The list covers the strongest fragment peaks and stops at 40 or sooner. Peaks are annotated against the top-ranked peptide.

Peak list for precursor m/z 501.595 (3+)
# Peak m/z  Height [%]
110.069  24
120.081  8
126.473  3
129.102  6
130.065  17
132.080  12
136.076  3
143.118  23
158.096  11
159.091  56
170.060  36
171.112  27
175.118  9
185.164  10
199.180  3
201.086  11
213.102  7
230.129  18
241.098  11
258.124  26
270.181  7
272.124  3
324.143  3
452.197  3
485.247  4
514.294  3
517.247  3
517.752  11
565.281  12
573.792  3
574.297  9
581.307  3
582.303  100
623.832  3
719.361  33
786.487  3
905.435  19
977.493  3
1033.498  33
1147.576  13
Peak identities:
582.303,y4+
159.091,Imm-W
1033.498,y8+
719.361,y5+
171.112,int(AV)
258.124,b2+
110.069,Imm-H
143.118,int(AV-CO)
905.435,y6+
230.129,a2+
1147.576,b10-H2O+
565.281,y4-NH3+
175.118,y1+
574.297,b10-H2O++
120.081,Imm-F
270.181,int(VLG)
485.247,y3+
324.143,int(WH)
573.792,y9++
136.076,Imm-Y
517.247,y8++
Top candidate: WAVLGAWHPFYR
Certainty: 99%
Formula: C76H99N19O14; Theoretical neutral mass: 1501.7619 Da; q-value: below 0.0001; Protein: alpha-glucosidase (SMACR_08660, A0A8S8ZKC9); Residues: 610-621; Stretches of unproven order: W1-A2, G5-A6, F10-Y11

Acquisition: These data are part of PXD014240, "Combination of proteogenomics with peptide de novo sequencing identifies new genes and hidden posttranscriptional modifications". The analysed material came from Sordaria macrospora. Cleavage enzyme: trypsin.